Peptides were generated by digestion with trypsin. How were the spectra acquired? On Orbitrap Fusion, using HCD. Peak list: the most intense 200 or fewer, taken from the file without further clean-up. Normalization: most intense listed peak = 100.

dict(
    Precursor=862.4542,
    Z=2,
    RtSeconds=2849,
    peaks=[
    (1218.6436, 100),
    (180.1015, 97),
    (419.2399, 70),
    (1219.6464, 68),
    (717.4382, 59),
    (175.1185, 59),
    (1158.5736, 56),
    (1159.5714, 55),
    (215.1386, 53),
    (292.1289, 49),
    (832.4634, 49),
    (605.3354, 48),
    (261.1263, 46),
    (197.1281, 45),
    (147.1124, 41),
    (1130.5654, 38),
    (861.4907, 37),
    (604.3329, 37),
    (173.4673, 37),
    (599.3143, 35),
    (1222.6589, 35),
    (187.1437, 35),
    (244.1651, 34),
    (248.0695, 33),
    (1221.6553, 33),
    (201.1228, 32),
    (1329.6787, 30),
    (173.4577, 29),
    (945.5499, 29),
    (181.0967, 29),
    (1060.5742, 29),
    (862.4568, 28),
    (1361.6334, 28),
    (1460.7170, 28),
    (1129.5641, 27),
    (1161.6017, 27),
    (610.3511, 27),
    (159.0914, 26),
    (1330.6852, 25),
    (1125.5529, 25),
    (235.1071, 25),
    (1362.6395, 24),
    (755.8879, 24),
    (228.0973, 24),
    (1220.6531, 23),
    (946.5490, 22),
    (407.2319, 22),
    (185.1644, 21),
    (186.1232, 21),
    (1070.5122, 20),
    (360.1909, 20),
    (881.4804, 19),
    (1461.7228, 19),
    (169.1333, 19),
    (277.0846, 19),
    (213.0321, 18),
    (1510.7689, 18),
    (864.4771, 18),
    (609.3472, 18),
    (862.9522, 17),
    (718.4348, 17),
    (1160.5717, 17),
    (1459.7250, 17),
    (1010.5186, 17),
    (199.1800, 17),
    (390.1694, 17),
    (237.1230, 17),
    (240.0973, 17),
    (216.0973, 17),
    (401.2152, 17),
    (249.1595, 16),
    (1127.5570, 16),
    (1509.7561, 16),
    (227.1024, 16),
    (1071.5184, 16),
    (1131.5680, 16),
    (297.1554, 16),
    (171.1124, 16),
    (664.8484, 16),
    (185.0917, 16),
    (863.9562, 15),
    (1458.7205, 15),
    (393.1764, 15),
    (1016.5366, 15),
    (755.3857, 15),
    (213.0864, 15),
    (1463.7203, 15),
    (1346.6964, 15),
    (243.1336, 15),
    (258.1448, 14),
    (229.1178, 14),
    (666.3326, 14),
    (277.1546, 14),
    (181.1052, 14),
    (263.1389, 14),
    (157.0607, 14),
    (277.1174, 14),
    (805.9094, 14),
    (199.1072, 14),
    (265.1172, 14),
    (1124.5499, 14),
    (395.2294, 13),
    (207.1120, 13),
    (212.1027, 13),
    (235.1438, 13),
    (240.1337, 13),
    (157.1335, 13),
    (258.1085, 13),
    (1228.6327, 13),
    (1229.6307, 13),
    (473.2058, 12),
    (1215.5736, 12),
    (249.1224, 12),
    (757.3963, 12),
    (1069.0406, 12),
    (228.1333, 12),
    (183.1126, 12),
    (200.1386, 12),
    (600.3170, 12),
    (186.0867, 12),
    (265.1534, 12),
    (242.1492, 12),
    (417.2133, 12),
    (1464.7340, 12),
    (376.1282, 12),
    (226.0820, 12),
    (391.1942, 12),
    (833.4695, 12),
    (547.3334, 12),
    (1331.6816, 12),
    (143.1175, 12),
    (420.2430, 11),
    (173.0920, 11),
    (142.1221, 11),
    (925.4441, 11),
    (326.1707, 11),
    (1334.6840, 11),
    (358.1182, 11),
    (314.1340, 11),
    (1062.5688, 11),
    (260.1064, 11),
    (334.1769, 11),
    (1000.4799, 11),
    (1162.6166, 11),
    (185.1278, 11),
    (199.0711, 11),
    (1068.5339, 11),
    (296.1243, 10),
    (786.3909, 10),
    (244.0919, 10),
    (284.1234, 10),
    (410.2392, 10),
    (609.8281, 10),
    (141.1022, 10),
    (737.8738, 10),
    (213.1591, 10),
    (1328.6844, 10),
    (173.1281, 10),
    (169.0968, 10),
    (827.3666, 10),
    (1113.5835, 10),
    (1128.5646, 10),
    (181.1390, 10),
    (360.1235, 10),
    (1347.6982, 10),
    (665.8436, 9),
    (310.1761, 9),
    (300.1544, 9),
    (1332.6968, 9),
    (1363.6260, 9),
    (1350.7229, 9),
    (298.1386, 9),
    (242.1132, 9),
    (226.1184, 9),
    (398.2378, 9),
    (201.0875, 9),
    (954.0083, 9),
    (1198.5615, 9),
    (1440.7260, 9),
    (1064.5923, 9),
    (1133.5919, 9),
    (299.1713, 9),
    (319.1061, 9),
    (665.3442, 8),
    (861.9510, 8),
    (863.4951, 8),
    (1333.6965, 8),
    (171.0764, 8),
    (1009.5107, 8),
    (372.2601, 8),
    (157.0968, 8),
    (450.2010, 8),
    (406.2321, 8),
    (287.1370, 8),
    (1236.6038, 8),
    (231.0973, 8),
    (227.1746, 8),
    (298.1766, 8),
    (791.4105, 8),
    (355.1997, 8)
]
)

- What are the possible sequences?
  ITYQGTDIDLGKPFR
Probability: 0.99

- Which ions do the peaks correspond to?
  175.1185 = y1+, 187.1437 = a2+, 197.1281 = b2-H2O+, 215.1386 = b2+, 360.1909 = b3-H2O+, 393.1764 = internal TYQ, 419.2399 = y3+, 420.2430 = y3+ isotope, 547.3334 = y4+, 609.8281 = y11++, 664.8484 = y12-H2O++, 665.3442 = y12-H2O++ isotope, 665.8436 = y12-H2O++ 2nd isotope, 717.4382 = y6+, 755.3857 = y13++, 755.8879 = y13++ isotope, 805.9094 = y14++, 832.4634 = y7+, 833.4695 = y7+ isotope, 862.4568 = precursor++, 862.9522 = precursor++ isotope, 945.5499 = y8+, 946.5490 = y8+ isotope, 1060.5742 = y9+, 1218.6436 = y11+, 1219.6464 = y11+ isotope, 1220.6531 = y11+ 2nd isotope, 1221.6553 = y11+ 3rd isotope, 1328.6844 = y12-H2O+, 1329.6787 = y12-NH3+, 1330.6852 = y12-NH3+ isotope, 1331.6816 = y12-NH3+ 2nd isotope, 1346.6964 = y12+, 1347.6982 = y12+ isotope, 1509.7561 = y13+, 1510.7689 = y13+ isotope